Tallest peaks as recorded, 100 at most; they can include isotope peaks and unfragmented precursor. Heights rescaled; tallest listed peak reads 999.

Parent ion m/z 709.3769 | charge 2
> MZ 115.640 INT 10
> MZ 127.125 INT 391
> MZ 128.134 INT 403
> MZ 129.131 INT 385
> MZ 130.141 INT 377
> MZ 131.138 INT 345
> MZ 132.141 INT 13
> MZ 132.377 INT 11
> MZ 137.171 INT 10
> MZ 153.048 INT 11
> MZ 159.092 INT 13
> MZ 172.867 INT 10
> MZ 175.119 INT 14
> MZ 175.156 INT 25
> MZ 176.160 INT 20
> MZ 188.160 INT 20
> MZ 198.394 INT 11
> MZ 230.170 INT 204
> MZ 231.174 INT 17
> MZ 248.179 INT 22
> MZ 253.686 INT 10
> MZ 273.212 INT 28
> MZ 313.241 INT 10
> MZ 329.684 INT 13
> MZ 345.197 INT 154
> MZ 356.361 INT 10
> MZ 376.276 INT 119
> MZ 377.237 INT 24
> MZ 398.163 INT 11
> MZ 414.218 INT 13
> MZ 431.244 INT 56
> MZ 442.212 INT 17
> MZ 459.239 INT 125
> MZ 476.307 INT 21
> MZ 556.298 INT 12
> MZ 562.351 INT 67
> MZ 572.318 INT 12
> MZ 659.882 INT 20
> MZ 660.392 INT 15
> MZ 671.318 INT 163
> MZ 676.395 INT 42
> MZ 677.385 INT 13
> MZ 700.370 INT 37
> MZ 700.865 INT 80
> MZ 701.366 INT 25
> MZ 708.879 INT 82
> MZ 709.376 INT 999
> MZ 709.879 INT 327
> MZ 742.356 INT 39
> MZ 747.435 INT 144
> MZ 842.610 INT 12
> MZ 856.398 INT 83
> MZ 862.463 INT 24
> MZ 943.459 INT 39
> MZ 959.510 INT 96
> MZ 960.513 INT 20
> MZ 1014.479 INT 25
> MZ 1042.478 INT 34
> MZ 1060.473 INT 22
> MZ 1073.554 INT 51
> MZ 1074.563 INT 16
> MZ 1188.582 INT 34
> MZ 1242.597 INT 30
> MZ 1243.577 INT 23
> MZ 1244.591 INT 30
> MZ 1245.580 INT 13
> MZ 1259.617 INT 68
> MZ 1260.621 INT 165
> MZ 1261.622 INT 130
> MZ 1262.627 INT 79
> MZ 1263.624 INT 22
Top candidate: [TMT6plex]-DNPDANWK[TMT6plex]
Confidence: confident, 99%
Alternative assignments: none in contention
Modifications: a TMT 6/10/11-plex tag on the N-terminus and a TMT 6/10/11-plex tag on K8
Molecular formula: C57[13C]8H98N14[15N]2O19
Theoretical neutral mass: 1416.7403 Da
Precursor mass error: -0.8 ppm
Bond coverage: 7 of 7
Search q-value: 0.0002
Species: Gallus gallus
Measured neutral mass: 1416.739 Da
Stretches of unproven order: none
Assignments: {"127.125": "tag reporter", "128.134": "tag reporter", "129.131": "tag reporter", "130.141": "tag reporter", "131.138": "tag reporter", "132.141": "tag reporter M+1", "159.092": "imm(W)", "230.170": "whole tag", "231.174": "whole tag M+1", "345.197": "b1", "376.276": "y1", "398.163": "internal-NPDA", "431.244": "a2", "442.212": "b2-NH3", "459.239": "b2", "556.298": "b3", "562.351": "y2", "671.318": "b4", "676.395": "y3", "700.370": "parent-H2O++", "700.865": "parent-NH3++", "701.366": "parent-NH3++ M+1", "709.376": "parent++", "709.879": "parent++ M+1", "742.356": "b5", "747.435": "y4", "856.398": "b6", "862.463": "y5", "959.510": "y6", "960.513": "y6 M+1", "1014.479": "a7", "1042.478": "b7", "1073.554": "y7", "1074.563": "y7 M+1"}

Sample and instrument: Organism: Gallus gallus. Peptides were generated by digestion with trypsin. The spectra come from Q Exactive Plus, and fragmentation was by HCD.